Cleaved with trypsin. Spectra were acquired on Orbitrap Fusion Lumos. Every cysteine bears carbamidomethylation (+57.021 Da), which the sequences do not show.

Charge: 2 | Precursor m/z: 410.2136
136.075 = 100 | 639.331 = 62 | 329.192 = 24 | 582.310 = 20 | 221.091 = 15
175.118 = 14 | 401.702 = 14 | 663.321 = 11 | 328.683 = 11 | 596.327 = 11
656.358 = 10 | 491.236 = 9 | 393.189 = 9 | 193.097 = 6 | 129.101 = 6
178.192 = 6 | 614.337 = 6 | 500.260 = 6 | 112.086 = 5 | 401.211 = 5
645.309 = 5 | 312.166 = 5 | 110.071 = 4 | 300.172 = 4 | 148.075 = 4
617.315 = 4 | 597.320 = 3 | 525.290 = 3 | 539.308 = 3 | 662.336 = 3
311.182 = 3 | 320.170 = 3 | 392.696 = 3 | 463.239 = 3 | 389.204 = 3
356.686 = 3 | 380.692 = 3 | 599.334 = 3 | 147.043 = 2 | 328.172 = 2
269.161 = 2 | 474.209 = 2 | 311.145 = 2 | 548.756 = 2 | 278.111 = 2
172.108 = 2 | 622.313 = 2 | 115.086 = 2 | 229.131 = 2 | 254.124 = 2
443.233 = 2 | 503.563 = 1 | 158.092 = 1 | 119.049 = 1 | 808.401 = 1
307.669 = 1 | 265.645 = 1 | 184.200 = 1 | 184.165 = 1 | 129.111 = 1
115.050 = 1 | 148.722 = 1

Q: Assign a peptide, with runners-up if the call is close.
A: YGGGRPGR - 0.95

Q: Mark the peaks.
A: imm(Y) at 136.08, y7-NH3 at 639.33, y3 at 329.19, y6-NH3 at 582.31, b2 at 221.09, y1 at 175.12, p-NH3++ at 401.70, y7++ at 328.68, y7 at 656.36, b5 at 491.24, a2 at 193.10, imm(R-NH3) at 112.09, p-H2O++ at 401.21, b7 at 645.31, y3-NH3 at 312.17, y6++ at 300.17, a7 at 617.32, y5-NH3 at 525.29, y3-H2O at 311.18, y7-NH3++ at 320.17, a5 at 463.24, y6 at 599.33, int GGGR at 328.17, b5-NH3 at 474.21, b3 at 278.11, y1-NH3 at 158.09, int GG at 115.05